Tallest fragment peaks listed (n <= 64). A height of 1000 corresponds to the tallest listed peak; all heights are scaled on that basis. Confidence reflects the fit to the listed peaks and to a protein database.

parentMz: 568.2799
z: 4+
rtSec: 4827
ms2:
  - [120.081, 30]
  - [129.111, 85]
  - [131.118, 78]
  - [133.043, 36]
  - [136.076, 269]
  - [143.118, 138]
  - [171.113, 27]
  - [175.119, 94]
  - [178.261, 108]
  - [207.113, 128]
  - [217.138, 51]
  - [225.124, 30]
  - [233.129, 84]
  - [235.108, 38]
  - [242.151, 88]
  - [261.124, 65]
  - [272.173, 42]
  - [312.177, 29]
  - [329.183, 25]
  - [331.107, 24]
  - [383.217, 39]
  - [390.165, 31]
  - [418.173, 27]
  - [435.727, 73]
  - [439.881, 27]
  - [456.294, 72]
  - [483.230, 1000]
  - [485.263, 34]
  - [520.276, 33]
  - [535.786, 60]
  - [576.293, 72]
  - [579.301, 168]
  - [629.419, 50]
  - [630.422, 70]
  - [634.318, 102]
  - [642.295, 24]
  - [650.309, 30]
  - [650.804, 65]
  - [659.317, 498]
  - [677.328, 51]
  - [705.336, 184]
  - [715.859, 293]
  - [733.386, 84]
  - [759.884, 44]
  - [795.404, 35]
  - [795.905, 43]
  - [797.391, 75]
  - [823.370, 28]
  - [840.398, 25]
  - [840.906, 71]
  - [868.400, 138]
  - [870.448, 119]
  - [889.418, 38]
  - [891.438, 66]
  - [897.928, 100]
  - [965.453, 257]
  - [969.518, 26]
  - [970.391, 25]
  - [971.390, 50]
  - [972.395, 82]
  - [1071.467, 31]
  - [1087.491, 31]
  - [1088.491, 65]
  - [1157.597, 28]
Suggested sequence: LQSFNSYLC(cam)STVHVNHAHR
Estimated confidence: 0.99
Monoisotopic mass: 2269.0811 Da
Precursor mass error: +4.1 ppm
Explained intensity: 48%
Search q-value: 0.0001
From protein: Glutathione S-transferase protein (gstch6, Q2KB32)
Protein positions: 93-111
Measured neutral mass: 2269.090 Da
Marked peaks: 175.119 is y1; 312.177 is y2; 383.217 is y3; 520.276 is y4; 634.318 is y5; 733.386 is y6; 870.448 is y7; 435.727 is y7^2; 969.518 is y8; 485.263 is y8^2; 535.786 is y9^2; 1157.597 is y10; 579.301 is y10^2; 659.317 is y11^2; 439.881 is y11^3; 715.859 is y12^2; 797.391 is y13^2; 840.906 is y14^2; 897.928 is y15^2; 242.151 is b2; 329.183 is b3; 677.328 is b6; 840.398 is b7; 650.309 is y11-18^2; 650.804 is y11-17^2; 889.418 is y15-17^2; 225.124 is b2-17; 823.370 is b7-17; 207.113 is int. SF-28; 235.108 is int. SF; 120.081 is imm F; 133.043 is imm C(cam); 136.076 is imm Y

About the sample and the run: Taxon: Rhizobium etli CFN 42. Experimental condition: strain: CFN42; material: free-living cells; setting: free-living culture; time: 6 h growth; medium: minimal medium with ammonium chloride and succinate. Digest: trypsin. Spectra were recorded on LTQ using HCD fragmentation.